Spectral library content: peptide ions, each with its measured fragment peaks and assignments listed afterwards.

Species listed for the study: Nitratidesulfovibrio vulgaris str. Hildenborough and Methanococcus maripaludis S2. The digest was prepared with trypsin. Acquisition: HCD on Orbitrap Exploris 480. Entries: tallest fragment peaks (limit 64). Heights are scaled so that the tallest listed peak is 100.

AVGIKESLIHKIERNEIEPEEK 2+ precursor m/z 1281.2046
129.103 / 6 (y1-H2O), 141.416 / 3, 142.346 / 11, 142.362 / 24, 142.393 / 3, 142.402 / 18, 142.418 / 46, 142.458 / 9
142.474 / 22, 228.135 / 8 (b3), 258.146 / 3 (y2-H2O), 276.156 / 6 (y2), 313.224 / 6 (a4), 341.220 / 6 (b4), 484.242 / 3 (y4-H2O), 502.251 / 76 (y4)
571.347 / 6, 598.358 / 14 (b6), 613.284 / 8 (y5-H2O), 631.294 / 16 (y5), 685.389 / 4 (b7), 744.380 / 12 (y6), 798.467 / 12 (b8), 911.556 / 18 (b9)
912.570 / 7, 966.062 / 4 (b17++), 987.467 / 5 (y8), 1020.602 / 4, 1030.586 / 38 (b18++), 1047.533 / 4, 1048.623 / 12 (b10), 1111.106 / 6 (y18++)
1111.593 / 11, 1112.578 / 5, 1143.612 / 27 (b20++), 1176.709 / 11 (b11), 1196.152 / 6 (y20++), 1196.663 / 11 (y20++ iso1), 1199.651 / 4 (b21-NH3++), 1208.153 / 31 (b21++)
1217.157 / 29, 1217.659 / 58, 1251.203 / 3, 1251.684 / 4, 1260.700 / 4, 1263.684 / 7, 1264.672 / 7, 1272.203 / 36 (precursor-H2O++)
1272.695 / 100 (precursor-NH3++), 1273.681 / 28, 1283.009 / 4, 1289.803 / 5 (b12), 1385.697 / 11 (y11), 1418.841 / 6 (b13), 1419.834 / 6 (b13 iso1), 1513.781 / 9 (y12)
1650.873 / 13 (y13), 1651.841 / 14, 1763.943 / 4 (y14), 1819.048 / 3, 1931.161 / 4, 1932.114 / 5, 1965.021 / 4, 2060.149 / 11 (b18)
Match confidence: very strong

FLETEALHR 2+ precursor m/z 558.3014
101.071 / 7, 102.056 / 8 (E immonium), 110.072 / 8 (H immonium), 120.081 / 34 (F immonium), 129.103 / 50, 136.076 / 16, 147.113 / 11, 159.092 / 13
175.120 / 22 (y1), 197.129 / 13, 201.124 / 7, 215.140 / 43, 217.134 / 10, 225.124 / 8, 233.166 / 37 (a2), 237.124 / 100
240.135 / 9, 243.135 / 15, 261.161 / 16 (b2), 265.119 / 18, 275.209 / 14, 326.173 / 12, 333.189 / 8, 419.218 / 6 (y7-H2O++)
444.274 / 9, 444.584 / 23, 466.220 / 7, 496.303 / 10 (y4), 517.339 / 9, 521.253 / 41, 541.341 / 9, 544.313 / 19
549.287 / 10, 617.845 / 18, 625.347 / 9 (y5), 632.365 / 14, 634.336 / 19, 635.340 / 22, 643.299 / 11, 657.352 / 7
658.394 / 10, 666.373 / 66, 694.309 / 6, 703.403 / 13, 716.896 / 23, 726.394 / 30 (y6), 735.386 / 15, 736.388 / 29
744.355 / 17, 759.441 / 20, 774.441 / 11, 815.405 / 6, 832.416 / 15, 833.409 / 18, 837.424 / 10 (y7-H2O), 849.429 / 32
850.431 / 89, 855.436 / 55 (y7), 887.533 / 7, 930.420 / 8, 959.521 / 30, 968.519 / 7 (y8), 1057.534 / 6, 1087.615 / 14
Match confidence: very strong